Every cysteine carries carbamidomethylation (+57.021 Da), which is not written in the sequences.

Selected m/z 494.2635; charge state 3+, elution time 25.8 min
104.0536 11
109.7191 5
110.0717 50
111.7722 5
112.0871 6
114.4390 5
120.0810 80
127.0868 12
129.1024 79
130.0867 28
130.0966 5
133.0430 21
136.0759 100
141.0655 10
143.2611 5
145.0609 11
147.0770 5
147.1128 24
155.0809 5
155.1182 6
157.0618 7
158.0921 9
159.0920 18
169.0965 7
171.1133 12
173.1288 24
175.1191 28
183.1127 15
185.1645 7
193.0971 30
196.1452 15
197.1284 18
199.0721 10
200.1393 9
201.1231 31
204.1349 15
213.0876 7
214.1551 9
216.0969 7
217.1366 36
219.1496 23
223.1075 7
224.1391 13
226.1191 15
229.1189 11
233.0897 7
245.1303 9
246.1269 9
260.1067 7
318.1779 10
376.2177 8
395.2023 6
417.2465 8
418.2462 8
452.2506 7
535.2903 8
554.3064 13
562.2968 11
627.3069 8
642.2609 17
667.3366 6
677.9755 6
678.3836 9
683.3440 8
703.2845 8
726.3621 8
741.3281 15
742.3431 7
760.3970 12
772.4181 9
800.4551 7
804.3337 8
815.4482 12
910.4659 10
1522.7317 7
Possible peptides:
#1 QLVETNLEHVGNK (secure)
Modifications: none; Calculated mass: 1479.7682 Da; Precursor mass error: +0.3 ppm; Protein: RRM domain-containing protein (RRG08_046614, A0AAE1E2F1); Location: 75-87; Taxon: Elysia crispata; Observed mass: 1479.769 Da
Ion assignments: Imm-H at 110.0717, y1-18 at 129.1024, y1-17 at 130.0867, y1 at 147.1128, a2 at 214.1551, b2-18 at 224.1391, y3 at 318.1779, y4 at 417.2465, b4-18 at 452.2506, y5 at 554.3064, b6-18 at 667.3366, y6 at 683.3440, y8 at 910.4659

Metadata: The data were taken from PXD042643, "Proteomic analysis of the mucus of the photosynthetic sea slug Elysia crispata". The biological source of the sample is Elysia crispata. The study characterises the protein composition of mucus secreted by the photosynthetic sea slug Elysia crispata. Mucus was collected from laboratory-reared adults as three pooled samples (seven animals each) to assess sampling reproducibility and annotate mucus protein functions. Sample conditions: material: mucus; time: adult. enzyme=trypsin. Setup: Q Exactive, HCD.